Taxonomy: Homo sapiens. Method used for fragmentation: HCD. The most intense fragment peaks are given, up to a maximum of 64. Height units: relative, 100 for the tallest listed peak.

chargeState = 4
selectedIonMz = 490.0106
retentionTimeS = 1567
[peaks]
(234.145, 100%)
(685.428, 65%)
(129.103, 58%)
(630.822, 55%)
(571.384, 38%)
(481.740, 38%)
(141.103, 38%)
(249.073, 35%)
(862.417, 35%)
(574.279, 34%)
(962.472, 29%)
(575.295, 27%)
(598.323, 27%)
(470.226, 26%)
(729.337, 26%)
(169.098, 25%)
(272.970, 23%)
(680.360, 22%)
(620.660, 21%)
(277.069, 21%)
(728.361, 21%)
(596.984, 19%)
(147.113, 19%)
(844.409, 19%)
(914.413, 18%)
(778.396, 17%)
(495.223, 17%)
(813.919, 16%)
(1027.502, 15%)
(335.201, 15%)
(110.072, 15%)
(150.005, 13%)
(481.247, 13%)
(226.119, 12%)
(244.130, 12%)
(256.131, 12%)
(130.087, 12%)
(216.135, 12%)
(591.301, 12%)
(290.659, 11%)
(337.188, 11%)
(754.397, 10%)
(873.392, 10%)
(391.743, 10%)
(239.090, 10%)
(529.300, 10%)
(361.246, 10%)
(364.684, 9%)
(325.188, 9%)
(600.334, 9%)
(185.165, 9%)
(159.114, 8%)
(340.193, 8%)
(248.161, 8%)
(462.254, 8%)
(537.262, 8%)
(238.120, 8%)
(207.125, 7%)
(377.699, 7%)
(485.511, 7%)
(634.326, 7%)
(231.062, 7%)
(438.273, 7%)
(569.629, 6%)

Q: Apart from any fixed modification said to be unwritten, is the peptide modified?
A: Modifications to report: none.

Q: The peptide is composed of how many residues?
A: The peptide is 18 residues long.

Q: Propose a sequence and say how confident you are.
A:
1. PASVDKVLGQPHHELDSK (0.99)

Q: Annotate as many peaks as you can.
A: H immonium at 110.07, y1-H2O at 129.10, y1-NH3 at 130.09, a2 at 141.10, y1 at 147.11, b2 at 169.10, y2-H2O at 216.14, int QP at 226.12, y2 at 234.15, b3-H2O at 238.12, int DK at 244.13, b3 at 256.13, b6-H2O++ at 290.66, b4-H2O at 337.19, b7-H2O++ at 340.19, y6++ at 364.68, y4 at 462.25, b5 at 470.23, y8++ at 481.74, parent-H2O++++ at 485.51, int HELD at 495.22, y10++ at 574.28, b16+++ at 575.30, y5 at 591.30, y16+++ at 596.98, b6 at 598.32, y17+++ at 620.66, y11++ at 630.82, y12++ at 680.36, y6 at 728.36, int PHHELD at 729.34, y8 at 962.47

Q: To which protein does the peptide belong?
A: RNA-binding protein Musashi homolog 2 (MSI2, Q96DH6), residues 72 to 89.

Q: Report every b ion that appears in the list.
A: b2, b3, b5, b6 and b16.

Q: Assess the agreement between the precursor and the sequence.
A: +3.5 ppm, based on a calculated m/z of 490.0089.

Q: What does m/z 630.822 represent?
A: m/z 630.822 corresponds to y11++, i.e. the last 11 residues (LGQPHHELDSK), charge 2+.